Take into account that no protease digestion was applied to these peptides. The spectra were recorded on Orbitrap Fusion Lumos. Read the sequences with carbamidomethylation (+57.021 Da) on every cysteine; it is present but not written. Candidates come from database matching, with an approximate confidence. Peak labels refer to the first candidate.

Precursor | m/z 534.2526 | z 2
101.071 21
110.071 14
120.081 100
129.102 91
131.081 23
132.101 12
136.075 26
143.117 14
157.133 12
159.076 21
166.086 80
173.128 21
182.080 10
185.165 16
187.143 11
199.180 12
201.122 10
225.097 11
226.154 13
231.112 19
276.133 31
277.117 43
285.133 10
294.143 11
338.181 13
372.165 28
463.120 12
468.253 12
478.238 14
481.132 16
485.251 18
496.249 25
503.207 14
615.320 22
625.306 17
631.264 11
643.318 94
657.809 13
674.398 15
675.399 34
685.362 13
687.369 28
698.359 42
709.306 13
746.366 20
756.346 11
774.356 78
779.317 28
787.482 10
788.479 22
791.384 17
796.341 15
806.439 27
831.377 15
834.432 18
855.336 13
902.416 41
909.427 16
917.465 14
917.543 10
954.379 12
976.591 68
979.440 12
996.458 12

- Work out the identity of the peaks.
  166.086 [y1]; 294.143 [y2]; 709.306 [y5]; 796.341 [y6]; 909.427 [y7]; 996.458 [y8]; 159.076 [b2]; 496.249 [b5]; 643.318 [b6]; 774.356 [b7]; 902.416 [b8]; 276.133 [y2-H2O]; 277.117 [y2-NH3]; 779.317 [y6-NH3]; 979.440 [y8-NH3]; 478.238 [b5-H2O]; 625.306 [b6-H2O]; 756.346 [b7-H2O]; 131.081 [a2]; 468.253 [a5]; 615.320 [a6]; 746.366 [a7]; 173.128 [internal SI-CO]; 201.122 [internal SI]; 225.097 [internal SH]; 285.133 [internal HF]; 338.181 [internal ISH]; 372.165 [internal SHF]; 485.251 [internal ISHF]; 503.207 [internal SHFM]; 101.071 [imm Q]; 110.071 [imm H]; 120.081 [imm F]

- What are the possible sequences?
  ASISHFMQF (prob. 0.99)

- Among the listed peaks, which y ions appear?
  y1, y2, y5, y6, y7 and y8.

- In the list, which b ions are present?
  b2, b5, b6, b7 and b8.